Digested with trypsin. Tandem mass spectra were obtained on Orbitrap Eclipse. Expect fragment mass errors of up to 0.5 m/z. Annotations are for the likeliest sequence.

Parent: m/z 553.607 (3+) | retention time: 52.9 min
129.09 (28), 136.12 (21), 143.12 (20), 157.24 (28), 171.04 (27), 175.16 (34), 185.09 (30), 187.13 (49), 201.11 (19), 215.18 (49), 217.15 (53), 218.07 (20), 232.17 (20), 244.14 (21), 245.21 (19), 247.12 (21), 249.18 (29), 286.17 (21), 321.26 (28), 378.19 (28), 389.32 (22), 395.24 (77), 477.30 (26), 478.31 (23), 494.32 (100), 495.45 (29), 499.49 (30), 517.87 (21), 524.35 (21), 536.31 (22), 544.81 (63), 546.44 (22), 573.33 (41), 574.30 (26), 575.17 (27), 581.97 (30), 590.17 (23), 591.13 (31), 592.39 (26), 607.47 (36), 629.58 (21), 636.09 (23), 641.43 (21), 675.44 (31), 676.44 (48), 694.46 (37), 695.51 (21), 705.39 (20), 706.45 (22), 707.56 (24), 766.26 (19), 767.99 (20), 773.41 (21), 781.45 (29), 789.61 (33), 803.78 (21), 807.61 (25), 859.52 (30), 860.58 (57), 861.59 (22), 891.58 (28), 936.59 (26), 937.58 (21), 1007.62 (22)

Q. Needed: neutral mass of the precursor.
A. 1657.799 Da. Working: subtract the proton mass 1.00728 from the m/z, then multiply by 3.

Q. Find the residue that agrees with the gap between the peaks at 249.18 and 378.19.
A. A residue mass of 129.04, that of glutamate (E), matches the observed gap of 129.01.

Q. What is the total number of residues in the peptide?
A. The peptide is 16 residues long.

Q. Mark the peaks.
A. 136.12 (imm Y), 175.16 (y1), 215.18 (y2-17), 232.17 (y2), 249.18 (b2), 378.19 (b3), 395.24 (y3), 477.30 (b4 or y4-17), 494.32 (y4), 495.45 (y4+i), 517.87 (b11-18(2+)), 607.47 (y5), 641.43 (y13(2+)), 676.44 (y6-18 or a7), 694.46 (y6), 695.51 (y6+i), 773.41 (b8-18), 781.45 (y7)

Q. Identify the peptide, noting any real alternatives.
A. M[Oxidation]TEVLGGSSSSLVYGR
Chance of being right: 99%

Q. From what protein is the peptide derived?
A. Tola protein (TGME49_231840, A0A125YG78), residues 572 to 587.

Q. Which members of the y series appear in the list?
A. y1, y2, y3, y4, y5, y6, y7 and y13.

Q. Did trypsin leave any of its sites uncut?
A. There are none.

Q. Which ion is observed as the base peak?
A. m/z 494.32 represents y4, namely the last 4 residues (VYGR), charge 1+.